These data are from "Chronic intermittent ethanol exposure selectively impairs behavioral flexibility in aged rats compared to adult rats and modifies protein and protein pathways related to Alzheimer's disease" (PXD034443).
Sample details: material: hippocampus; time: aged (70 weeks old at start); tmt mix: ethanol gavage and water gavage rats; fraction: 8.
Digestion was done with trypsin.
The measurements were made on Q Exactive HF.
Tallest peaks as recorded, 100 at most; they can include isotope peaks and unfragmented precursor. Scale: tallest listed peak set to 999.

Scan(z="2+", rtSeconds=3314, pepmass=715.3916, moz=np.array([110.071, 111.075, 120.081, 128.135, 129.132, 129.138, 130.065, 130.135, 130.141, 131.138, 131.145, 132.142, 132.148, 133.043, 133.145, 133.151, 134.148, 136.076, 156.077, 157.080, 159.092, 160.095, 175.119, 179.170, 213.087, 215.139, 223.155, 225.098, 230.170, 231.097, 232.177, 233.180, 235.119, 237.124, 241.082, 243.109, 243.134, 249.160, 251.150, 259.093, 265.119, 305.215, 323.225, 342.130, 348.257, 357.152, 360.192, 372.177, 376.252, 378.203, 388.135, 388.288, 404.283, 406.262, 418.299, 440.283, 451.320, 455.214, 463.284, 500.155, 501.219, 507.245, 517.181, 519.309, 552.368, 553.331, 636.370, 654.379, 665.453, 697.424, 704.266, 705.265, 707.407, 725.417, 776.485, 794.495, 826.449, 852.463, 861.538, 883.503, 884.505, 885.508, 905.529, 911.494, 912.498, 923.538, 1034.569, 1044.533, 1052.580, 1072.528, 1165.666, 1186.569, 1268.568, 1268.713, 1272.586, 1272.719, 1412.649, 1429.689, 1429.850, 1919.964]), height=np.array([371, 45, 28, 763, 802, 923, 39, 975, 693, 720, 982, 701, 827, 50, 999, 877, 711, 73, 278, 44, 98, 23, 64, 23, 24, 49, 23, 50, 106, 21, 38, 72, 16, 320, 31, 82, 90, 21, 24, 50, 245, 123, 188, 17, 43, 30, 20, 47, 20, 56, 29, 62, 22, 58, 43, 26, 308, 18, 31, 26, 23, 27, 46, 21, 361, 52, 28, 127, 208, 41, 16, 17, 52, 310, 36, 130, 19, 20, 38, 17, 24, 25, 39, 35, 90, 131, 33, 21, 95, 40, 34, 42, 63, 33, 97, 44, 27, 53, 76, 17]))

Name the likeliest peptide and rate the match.
TYLEEELTK(tmtpro)
Conf.: near certain
Next best: none found

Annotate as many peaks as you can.
ion	m/z
y1	451.320
y2	552.368
y3	665.453
y4	794.495
y5	923.538
y6	1052.580
y7	1165.666
b2	265.119
b3	378.203
b4	507.245
y4-H2O	776.485
y5-H2O	905.529
y6-H2O	1034.569
b3-H2O	360.192
a2	237.124
internal LEE	372.177
internal EEE	388.135
internal LEEE	501.219
imm(Y)	136.076
intact tag	305.215
reporter	128.135
reporter	129.132
reporter	129.138
reporter	130.135
reporter	130.141
reporter	131.138
reporter	131.145
reporter	132.142
reporter	132.148
reporter	133.145
reporter	133.151
reporter	134.148